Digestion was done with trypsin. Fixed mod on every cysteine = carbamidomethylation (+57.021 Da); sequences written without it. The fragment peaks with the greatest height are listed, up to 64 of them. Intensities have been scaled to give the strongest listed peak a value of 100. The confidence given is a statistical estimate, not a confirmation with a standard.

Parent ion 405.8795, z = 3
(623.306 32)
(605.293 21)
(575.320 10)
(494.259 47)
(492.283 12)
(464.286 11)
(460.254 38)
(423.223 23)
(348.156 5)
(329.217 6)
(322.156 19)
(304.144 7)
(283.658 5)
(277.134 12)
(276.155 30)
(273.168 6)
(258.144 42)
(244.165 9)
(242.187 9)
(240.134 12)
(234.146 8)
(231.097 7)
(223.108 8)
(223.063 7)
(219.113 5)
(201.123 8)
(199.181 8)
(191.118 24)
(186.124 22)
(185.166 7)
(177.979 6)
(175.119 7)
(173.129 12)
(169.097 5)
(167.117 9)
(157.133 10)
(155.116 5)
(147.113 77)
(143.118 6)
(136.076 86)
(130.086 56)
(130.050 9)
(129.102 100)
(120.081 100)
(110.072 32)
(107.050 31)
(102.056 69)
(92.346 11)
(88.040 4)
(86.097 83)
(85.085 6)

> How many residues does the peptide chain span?
10 residues long.

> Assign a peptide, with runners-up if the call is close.
KISYTEAFEK - high, 99%

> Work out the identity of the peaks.
86.097 (L/I immonium), 102.056 (E immonium), 120.081 (F immonium), 129.102 (y1-18), 130.086 (y1-17), 136.076 (Y immonium), 147.113 (y1), 173.129 (int(IS-28)), 191.118 (int(AF-28)), 201.123 (int(IS)), 219.113 (int(AF)), 231.097 (int(TE)), 242.187 (b2), 258.144 (y2-18), 276.155 (y2), 329.217 (b3), 348.156 (int(EAF)), 423.223 (y3), 464.286 (a4), 492.283 (b4), 494.259 (y4), 575.320 (b5-18), 605.293 (y5-18), 623.306 (y5)

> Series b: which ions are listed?
b2, b3 and b4.

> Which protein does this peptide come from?
Flagellar biosynthetic protein FliP (fliP, A0A1V3BJL5, Helicobacter pylori), residues 124 to 133.

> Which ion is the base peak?
Ion F immonium is the peak at m/z 120.081: the immonium ion of phenylalanine.